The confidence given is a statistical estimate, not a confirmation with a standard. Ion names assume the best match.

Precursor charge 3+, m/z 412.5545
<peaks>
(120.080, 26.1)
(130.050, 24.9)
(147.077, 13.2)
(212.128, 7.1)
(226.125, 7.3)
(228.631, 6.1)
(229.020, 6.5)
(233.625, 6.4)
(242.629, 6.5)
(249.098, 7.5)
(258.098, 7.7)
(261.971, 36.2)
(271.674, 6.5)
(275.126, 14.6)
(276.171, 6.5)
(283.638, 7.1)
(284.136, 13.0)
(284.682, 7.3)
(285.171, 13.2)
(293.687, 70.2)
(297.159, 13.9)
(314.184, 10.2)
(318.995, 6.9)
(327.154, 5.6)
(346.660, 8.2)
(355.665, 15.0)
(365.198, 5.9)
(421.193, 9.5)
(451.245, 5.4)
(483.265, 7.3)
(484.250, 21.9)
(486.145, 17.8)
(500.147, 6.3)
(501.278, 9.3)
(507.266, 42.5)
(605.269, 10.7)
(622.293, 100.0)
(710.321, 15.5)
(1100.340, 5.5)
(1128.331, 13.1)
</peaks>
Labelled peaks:
Imm-F: 120.080
y1-NH3: 130.050
y1: 147.077
b4-NH3(2+): 242.629
b6(2+): 365.198
b4-H2O: 483.265
b4-NH3: 484.250
b4: 501.278
y4: 507.266
y5-NH3: 605.269
y5: 622.293
Rank 1: KRDTIN[+0.9840]GRFQ
Certainty: good
Competing matches: n/a
Calculated monoisotopic mass: 1234.6418 Da | Share of listed intensity explained: 43% | Bond coverage: 4 of 9 | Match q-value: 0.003 | Protein match: Spectrin alpha chain, non-erythrocytic 1 (SPTAN1, Q13813) | Stretches of unproven order: K1-T4, G7-F9

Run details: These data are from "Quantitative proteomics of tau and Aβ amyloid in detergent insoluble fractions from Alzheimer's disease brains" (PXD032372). Sample source (organism): Homo sapiens. Recorded for this sample: material: frontal cortex; clinical group: Alzheimer's disease. Proteins were subjected to digestion with Lys-N. Spectra were recorded on Orbitrap Eclipse using HCD fragmentation.